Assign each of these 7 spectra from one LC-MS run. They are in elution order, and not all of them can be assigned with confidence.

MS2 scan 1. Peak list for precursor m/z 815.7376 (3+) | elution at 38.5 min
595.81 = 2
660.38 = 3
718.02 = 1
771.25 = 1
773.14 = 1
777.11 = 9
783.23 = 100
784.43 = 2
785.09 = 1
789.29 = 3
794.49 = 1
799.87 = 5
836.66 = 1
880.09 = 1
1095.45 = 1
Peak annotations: y8^2+ = 660.38, precursor-98^3+ = 783.23
Suggested sequence: (tmt)-TEES(ph)PASDEAGEK(tmt)EAK(tmt) 55% / (tmt)-TEESPAS(ph)DEAGEK(tmt)EAK(tmt) 30%
These differ only in where the modification sits.
Taxon: Homo sapiens

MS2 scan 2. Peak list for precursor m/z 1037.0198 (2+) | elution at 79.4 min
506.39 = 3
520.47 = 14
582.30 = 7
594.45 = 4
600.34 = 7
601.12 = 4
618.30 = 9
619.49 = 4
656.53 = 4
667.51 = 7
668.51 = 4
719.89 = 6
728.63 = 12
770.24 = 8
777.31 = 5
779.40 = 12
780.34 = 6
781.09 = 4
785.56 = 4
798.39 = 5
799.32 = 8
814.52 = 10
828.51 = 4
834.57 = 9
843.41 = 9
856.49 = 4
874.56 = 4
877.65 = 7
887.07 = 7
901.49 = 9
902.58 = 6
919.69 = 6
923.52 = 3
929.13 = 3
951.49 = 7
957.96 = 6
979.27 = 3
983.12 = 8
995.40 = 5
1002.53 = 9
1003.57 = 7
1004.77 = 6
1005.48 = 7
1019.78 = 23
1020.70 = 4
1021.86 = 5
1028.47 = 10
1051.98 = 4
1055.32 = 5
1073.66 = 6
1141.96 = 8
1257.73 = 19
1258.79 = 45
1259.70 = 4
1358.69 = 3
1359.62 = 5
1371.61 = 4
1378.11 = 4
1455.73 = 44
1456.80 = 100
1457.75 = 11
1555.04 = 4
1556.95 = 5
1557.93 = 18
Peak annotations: y3 = 520.47, y4 = 667.51, y5 = 814.52, y6 = 901.49, y7 = 1002.53, y8 = 1073.66, y10 = 1257.73, y11 = 1358.69, y12 = 1455.73, y12^2+ = 728.63, y13 = 1556.95, y13^2+ = 779.40, y14^2+ = 843.41, b6 = 618.30, b6-18 = 600.34, b8-18 = 798.39, b8-17 = 799.32, b6 iso1 = 619.49, y4 iso1 = 668.51, y6 iso1 = 902.58, y7 iso1 = 1003.57
Suggested sequence: TAESQTPTPSATSFFSGK(tmt) 99%
Modified residues: a TMT 6/10/11-plex tag on K18
Error: -0.7 ppm
Explained intensity: 34%
Bonds covered: 11 of 17
Taxon: Homo sapiens
Stretches of unproven order: T1-S4, P9-S10, S16-K18

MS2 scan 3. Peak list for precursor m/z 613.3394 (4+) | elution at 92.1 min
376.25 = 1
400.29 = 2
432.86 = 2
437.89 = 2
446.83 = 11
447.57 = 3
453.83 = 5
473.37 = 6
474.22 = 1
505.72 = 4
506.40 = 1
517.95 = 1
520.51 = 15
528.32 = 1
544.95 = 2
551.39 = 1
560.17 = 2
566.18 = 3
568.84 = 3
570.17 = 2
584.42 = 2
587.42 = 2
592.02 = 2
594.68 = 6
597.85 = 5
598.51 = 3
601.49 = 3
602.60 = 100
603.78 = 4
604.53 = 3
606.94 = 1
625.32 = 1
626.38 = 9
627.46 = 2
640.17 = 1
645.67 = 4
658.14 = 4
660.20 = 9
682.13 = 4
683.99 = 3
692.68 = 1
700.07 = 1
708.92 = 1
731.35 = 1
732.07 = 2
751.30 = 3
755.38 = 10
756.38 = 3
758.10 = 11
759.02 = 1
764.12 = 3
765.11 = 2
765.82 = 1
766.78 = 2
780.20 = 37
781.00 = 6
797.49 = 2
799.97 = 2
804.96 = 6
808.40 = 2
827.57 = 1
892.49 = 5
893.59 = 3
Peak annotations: y2 = 473.37, y5 = 797.49, y10^2+ = 682.13, y12^2+ = 780.20, b4 = 626.38, b5 = 755.38, b6 = 892.49, b6^2+ = 446.83, b9^2+ = 601.49, b10^2+ = 658.14, y2 iso1 = 474.22, b4 iso1 = 627.46, b5 iso1 = 756.38, b6 iso1 = 893.59
Suggested sequence: (tmt)-VAPEEHPVLLTEAPLNPK(tmt) with a calcium ion in place of two protons (+37.947 Da); the site is not settled 90%

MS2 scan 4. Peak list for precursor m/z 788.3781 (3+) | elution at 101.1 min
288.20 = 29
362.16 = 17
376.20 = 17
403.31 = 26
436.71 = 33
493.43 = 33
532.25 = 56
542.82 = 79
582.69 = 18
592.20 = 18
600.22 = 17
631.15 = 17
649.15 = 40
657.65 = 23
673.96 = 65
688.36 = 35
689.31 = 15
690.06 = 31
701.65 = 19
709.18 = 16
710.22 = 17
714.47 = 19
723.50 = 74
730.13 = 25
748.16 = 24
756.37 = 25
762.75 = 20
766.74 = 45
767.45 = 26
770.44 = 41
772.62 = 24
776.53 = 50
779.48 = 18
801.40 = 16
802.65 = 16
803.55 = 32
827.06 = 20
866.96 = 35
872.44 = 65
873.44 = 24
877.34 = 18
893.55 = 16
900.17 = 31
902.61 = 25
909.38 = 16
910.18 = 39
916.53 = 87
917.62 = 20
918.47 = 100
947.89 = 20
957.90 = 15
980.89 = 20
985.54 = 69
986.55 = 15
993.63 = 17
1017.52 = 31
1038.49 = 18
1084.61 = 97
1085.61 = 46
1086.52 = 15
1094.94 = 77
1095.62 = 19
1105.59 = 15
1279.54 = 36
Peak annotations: y2 = 288.20, y3 = 403.31, y4 = 532.25, y6 = 688.36, y7 = 803.55, y8 = 918.47, y9 = 1017.52, y10^2+ = 582.69, y11 = 1279.54, y12^2+ = 690.06, b5 = 801.40, b6 = 872.44, b7 = 985.54, b8 = 1084.61, b9^2+ = 600.22, b10^2+ = 673.96, b11^2+ = 723.50, b14^2+ = 866.96, b15^2+ = 916.53, b16^2+ = 980.89, b17^2+ = 1038.49, b18^2+ = 1094.94, b11-18^2+ = 714.47, y6 iso1 = 689.31, b6 iso1 = 873.44, b7 iso1 = 986.55, b8 iso1 = 1085.61
Suggested sequence: (tmt)-DQQEAALVDM(ox)VN(deam)DGVEDLR 98%
Modified residues: a TMT 6/10/11-plex tag on the N-terminus, oxidation on M10 and deamidation on N12
Error: -1.5 ppm
Explained intensity: 55%
Bonds covered: 14 of 18
Taxon: Homo sapiens
Stretches of unproven order: D1-A5

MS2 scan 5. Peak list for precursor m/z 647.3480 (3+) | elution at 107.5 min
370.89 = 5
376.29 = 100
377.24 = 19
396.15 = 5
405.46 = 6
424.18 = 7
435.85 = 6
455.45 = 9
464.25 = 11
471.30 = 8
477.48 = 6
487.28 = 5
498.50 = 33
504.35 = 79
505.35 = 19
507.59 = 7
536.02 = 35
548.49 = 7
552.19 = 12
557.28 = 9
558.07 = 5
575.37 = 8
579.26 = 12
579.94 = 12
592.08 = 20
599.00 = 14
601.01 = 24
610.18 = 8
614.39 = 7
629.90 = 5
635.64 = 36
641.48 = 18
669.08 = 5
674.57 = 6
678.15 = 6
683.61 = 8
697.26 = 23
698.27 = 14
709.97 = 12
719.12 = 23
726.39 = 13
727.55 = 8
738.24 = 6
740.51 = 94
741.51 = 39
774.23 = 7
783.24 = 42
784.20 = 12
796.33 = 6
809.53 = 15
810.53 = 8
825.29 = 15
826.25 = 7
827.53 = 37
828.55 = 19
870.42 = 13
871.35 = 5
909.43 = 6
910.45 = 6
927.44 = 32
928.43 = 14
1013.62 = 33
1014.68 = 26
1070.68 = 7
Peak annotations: y1 = 376.29, y2 = 504.35, y3 = 575.37, y4 = 726.39, y6 = 870.42, y6^2+ = 435.85, y7 = 927.44, y7^2+ = 464.25, y9^2+ = 601.01, b2 = 471.30, b4 = 641.48, b5 = 740.51, b6 = 827.53, b7 = 1013.62, b8 = 1070.68, b8^2+ = 536.02, b9^2+ = 579.26, b11^2+ = 683.61, b12^2+ = 719.12, y2-17 = 487.28, y7-18 = 909.43, b6-18 = 809.53, b7-18^2+ = 498.50, b10-18^2+ = 599.00, b12-18^2+ = 709.97, y8^2+ or y3-18 = 557.28, b13^2+ or y5 = 783.24, y1 iso1 = 377.24, y2 iso1 = 505.35, b5 iso1 = 741.51, b6 iso1 = 828.55, y6 iso1 = 871.35, y7 iso1 = 928.43, b7 iso1 = 1014.68
Suggested sequence: (tmt)-LQGIVSWGSGC(triox)AQK(tmt) 90%
Modified residues: a TMT 6/10/11-plex tag on the N-terminus, trioxidation on C11 and a TMT 6/10/11-plex tag on K14
Error: -0.9 ppm
Explained intensity: 74%
Bonds covered: 11 of 13
Taxon: Bos taurus
Stretches of unproven order: L1-Q2, G3-I4

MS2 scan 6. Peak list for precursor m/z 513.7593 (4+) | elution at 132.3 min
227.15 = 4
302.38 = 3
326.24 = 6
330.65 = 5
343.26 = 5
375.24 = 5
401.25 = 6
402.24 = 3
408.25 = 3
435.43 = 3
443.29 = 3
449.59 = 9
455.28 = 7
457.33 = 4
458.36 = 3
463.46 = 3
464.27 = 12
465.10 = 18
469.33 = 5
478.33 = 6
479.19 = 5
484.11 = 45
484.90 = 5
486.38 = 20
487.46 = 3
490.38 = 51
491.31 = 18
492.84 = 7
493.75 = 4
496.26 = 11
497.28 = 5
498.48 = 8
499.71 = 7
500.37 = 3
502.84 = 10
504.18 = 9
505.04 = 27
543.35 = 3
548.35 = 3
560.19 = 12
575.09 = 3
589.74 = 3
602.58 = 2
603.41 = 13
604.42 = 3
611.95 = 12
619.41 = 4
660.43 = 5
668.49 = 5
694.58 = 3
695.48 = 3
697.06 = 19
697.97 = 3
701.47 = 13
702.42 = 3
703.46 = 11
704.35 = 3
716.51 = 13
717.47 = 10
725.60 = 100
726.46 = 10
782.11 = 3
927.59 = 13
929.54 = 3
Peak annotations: y3 = 375.24, y4 = 504.18, y5 = 619.41, y10^2+ = 611.95, y11^2+ = 668.49, y12^2+ = 697.06, y13^2+ = 725.60, b1 = 343.26, b2 = 490.38, b3 = 603.41, b4 = 660.43, y6-17 = 703.46, y13-18^2+ = 716.51, b2 iso1 = 491.31, b3 iso1 = 604.42, y6-17 iso1 = 704.35
Suggested sequence: (tmt)-LFIGGLSFETTDESLR plus a calcium ion in place of two protons (+37.947 Da), site not determined 90%

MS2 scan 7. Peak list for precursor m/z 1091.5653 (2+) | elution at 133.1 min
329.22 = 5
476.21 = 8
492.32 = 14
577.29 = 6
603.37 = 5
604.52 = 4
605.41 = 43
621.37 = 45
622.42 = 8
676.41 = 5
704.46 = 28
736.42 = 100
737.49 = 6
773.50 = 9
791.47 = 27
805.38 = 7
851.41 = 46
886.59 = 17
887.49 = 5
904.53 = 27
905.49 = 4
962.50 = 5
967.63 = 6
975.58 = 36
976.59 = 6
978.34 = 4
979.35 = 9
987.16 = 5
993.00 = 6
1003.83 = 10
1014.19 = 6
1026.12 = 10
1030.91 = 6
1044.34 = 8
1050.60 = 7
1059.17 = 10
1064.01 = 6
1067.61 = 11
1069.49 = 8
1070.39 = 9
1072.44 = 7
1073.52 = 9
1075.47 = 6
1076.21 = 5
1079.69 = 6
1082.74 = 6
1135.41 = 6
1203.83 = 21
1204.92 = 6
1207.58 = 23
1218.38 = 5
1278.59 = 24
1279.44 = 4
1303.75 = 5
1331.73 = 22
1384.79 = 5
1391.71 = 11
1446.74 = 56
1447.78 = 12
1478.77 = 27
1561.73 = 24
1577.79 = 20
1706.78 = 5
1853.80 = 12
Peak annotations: y4 = 492.32, y5 = 621.37, y6 = 736.42, y7 = 851.41, y8 = 979.35, y10 = 1207.58, y11 = 1278.59, y12 = 1391.71, y13 = 1478.77, y14 = 1577.79, y15 = 1706.78, y16 = 1853.80, b1 = 329.22, b2 = 476.21, b3 = 605.41, b4 = 704.46, b5 = 791.47, b6 = 904.53, b7 = 975.58, b9 = 1203.83, b10 = 1331.73, b11 = 1446.74, b12 = 1561.73, y5-18 = 603.37, y8-17 = 962.50, y9-17 = 1075.47, b5-18 = 773.50, b6-18 = 886.59, a3 = 577.29, a4 = 676.41, a10 = 1303.75, precursor-18^2+ = 1082.74, y5 iso1 = 622.42, y6 iso1 = 737.49, b6 iso1 = 905.49, b7 iso1 = 976.59, b9 iso1 = 1204.92, y11 iso1 = 1279.44, b11 iso1 = 1447.78
Suggested sequence: (tmt)-VFEVSLADLQN(deam)DEVAFR 99%
Modified residues: a TMT 6/10/11-plex tag on the N-terminus and deamidation on N11
Error: +0.2 ppm
Explained intensity: 81%
Bonds covered: 12 of 16
Taxon: Homo sapiens
Stretches of unproven order: D8-L9, V14-R17

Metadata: This one is from Homo sapiens. The sample: fraction: 2. For digestion, trypsin was used. Instrument: Orbitrap Fusion Lumos, CID. Fragment m/z values are accurate only to about 0.5.